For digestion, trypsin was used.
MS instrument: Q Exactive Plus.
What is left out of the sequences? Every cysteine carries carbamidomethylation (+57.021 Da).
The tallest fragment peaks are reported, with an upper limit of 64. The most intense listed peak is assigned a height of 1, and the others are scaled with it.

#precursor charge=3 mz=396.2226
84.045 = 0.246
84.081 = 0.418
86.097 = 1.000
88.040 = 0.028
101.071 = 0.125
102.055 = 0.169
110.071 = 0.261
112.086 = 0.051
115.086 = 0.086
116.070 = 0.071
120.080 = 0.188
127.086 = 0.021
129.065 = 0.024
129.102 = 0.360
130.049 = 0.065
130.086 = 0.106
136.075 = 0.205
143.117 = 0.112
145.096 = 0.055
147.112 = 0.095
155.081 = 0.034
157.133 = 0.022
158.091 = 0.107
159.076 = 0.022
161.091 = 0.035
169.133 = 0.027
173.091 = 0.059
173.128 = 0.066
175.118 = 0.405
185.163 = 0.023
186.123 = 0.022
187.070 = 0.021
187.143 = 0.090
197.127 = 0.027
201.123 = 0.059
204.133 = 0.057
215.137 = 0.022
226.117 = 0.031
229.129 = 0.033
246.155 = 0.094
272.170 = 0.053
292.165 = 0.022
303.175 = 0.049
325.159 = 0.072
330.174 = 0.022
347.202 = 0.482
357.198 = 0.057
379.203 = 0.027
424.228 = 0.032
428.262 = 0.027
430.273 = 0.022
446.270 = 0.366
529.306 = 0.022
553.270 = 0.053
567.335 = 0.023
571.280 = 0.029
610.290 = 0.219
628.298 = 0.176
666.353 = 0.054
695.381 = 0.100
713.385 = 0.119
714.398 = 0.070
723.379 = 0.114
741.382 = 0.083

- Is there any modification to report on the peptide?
  No, none.

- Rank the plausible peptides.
  EGRVEGLVTAR
Conf.: 99%
Close rivals: n/a

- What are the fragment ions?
  86.097: imm L/I; 347.202: y3; 175.118: y1; 446.270: y4; 84.045: imm E-18; 610.290: b6-18; 628.298: b6; 102.055: a1; 713.385: a7; 723.379: b7-18; 158.091: y1-17; 246.155: y2; 741.382: b7; 325.159: b3-18; 173.128: int VT-28; 201.123: int VT; 173.091: int TA; 145.096: int TA-28; 553.270: b5-18; 112.086: imm R-17; 155.081: int TA-18; 229.129: y2-17; 424.228: b4-18; 571.280: b5; 428.262: y4-18; 529.306: y10^2+; 330.174: y3-17; 159.076: a2; 187.070: b2

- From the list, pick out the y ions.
  y1, y2, y3, y4 and y10.

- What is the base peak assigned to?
  mz=86.097; ion=imm L/I; description=the immonium ion of leucine or isoleucine

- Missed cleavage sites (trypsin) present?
  1; cleavage was missed after R3.